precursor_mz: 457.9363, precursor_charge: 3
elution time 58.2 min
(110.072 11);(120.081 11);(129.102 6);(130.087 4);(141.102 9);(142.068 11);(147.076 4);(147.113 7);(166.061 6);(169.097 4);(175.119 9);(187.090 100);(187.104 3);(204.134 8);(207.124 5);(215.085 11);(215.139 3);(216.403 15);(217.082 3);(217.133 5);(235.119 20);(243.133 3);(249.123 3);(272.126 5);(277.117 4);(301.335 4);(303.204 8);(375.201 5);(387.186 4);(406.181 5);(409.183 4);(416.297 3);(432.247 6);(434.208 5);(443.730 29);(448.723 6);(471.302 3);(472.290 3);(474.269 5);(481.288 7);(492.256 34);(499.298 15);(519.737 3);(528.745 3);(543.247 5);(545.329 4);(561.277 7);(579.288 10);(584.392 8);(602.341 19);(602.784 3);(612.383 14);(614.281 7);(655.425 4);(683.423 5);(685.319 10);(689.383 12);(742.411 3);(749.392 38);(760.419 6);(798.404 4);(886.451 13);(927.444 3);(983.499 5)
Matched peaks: 147.113 (y1 +K), 204.134 (y2 +G), 303.204 (y3 +V), 432.247 (y4 +E), 545.329 (y5 +L), 689.383 (y7 +SG), 760.419 (y8 +A), 499.298 (b5), 612.383 (b6 +L), 683.423 (b7 +A), 129.102 (y1-H2O), 130.087 (y1-NH3), 742.411 (y8-H2O), 481.288 (b5-H2O), 471.302 (a5), 584.392 (a6), 655.425 (a7)
First choice: GRIATLASGLEVGK
Certainty: 0.99
Other candidates: none
Modifications: none; Mass error: -0.8 ppm; Matched intensity: 20%; Backbone bonds with an ion: 8 of 13; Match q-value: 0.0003; Source protein: Sodium/potassium-transporting ATPase subunit alpha-3 (Atp1a3, Q6PIC6); Protein positions: 258-271; Measured neutral mass: 1370.787 Da; Order not shown by the fragments: G1-T5, S8-G9

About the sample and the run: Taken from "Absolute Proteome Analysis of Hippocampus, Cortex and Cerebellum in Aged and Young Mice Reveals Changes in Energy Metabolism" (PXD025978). Sample source (organism): Mus musculus. Conditions of this sample: strain: C57BL/10J; extract: SDS lysate, MED FASP LysC and trypsin digest. Enzyme used for proteolysis: trypsin. Instrument = Q Exactive HF; fragmentation = HCD.